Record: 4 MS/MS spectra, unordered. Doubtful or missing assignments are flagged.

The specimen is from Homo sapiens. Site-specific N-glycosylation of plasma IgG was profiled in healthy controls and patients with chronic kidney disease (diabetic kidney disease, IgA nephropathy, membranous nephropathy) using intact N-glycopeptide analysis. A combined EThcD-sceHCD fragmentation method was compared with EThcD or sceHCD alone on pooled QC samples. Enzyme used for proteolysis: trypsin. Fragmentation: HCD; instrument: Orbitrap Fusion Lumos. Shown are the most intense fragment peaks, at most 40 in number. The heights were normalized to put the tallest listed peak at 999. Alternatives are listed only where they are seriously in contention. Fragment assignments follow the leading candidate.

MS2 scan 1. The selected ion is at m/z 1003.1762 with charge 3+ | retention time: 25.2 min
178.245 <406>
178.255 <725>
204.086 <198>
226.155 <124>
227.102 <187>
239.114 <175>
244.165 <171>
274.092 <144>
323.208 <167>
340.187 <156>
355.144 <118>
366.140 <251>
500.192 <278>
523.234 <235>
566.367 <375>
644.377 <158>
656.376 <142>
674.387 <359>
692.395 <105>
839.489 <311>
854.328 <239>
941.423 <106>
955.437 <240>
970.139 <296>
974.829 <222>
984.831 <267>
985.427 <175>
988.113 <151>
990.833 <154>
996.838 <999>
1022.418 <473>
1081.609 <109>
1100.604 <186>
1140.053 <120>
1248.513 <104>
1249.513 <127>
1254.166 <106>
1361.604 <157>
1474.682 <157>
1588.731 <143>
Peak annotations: 1248.513 y11 | 1361.604 y12 | 1474.682 y13 | 1249.513 y11 isotope
Proposed peptides:
1. AEDLVGKSLYVSATVILHSGSDM[Dioxidation]VQAER	35%
Precursor neutral mass: 3006.507 Da

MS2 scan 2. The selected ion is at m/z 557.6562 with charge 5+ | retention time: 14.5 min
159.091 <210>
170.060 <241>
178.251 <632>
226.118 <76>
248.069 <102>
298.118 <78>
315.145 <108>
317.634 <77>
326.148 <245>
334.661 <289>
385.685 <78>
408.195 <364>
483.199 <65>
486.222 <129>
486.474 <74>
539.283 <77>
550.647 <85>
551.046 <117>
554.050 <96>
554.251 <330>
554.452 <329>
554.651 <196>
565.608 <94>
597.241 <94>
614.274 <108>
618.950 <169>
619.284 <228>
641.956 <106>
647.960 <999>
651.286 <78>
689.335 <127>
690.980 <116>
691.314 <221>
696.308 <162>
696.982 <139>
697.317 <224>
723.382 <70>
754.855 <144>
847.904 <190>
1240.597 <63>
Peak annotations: 539.283 y4 | 226.118 y5 3+ | 1240.597 y10 | 689.335 y11 2+ | 754.855 y12 2+ | 847.904 y14 2+ | 565.608 y14 3+ | 618.950 y15 3+ | 647.960 y16 3+ | 696.982 y17 3+ | 315.145 b2 | 597.241 b5 | 696.308 b6 | 298.118 b2-NH3 | 483.199 b4-NH3 | 554.050 p-H2O 5+ | 554.251 p-NH3 5+ | 248.069 internal SC[Carbamidomethyl] | 159.091 imm(W) | 554.452 p-NH3 5+ isotope | 554.651 p-NH3 5+ 2nd isotope | 619.284 y15 3+ isotope | 697.317 y17 3+ isotope
Proposed peptides:
1. WQQGN[Ammonia-loss]VFSC[Carbamidomethyl]SVMHEALHNHYTQK	55%
2. WQQ[Ammonia-loss]GNVFSC[Carbamidomethyl]SVMHEALHNHYTQK	5%
Too few site-determining ions to place the modification firmly.
Precursor neutral mass: 2783.245 Da

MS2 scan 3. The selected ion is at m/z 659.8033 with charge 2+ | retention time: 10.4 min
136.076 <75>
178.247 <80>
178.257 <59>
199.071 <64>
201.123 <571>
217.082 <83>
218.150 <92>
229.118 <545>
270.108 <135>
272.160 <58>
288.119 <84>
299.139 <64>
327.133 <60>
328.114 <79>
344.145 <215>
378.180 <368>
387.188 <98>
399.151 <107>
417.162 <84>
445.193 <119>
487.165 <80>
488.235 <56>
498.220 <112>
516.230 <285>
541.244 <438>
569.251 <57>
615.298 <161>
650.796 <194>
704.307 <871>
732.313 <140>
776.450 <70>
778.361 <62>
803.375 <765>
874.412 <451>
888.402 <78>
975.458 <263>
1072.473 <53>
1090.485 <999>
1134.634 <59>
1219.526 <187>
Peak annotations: none
Proposed peptides: no reliable match
Precursor neutral mass: 1317.592 Da

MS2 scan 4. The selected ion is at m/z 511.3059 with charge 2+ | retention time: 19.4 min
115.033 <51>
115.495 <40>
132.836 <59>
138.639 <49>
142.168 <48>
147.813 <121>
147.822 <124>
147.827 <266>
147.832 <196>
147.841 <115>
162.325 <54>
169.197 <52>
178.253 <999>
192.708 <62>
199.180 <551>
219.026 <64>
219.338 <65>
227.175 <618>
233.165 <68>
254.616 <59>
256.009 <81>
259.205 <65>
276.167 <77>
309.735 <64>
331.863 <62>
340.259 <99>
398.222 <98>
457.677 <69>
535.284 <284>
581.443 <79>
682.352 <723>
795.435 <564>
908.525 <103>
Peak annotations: 682.352 y6 | 795.435 y7 | 398.222 y7 2+ | 908.525 y8 | 227.175 b2 | 340.259 b3 | 199.180 a2
Proposed peptides:
1. ILLTFSTGR[Methyl]	35%
Precursor neutral mass: 1020.597 Da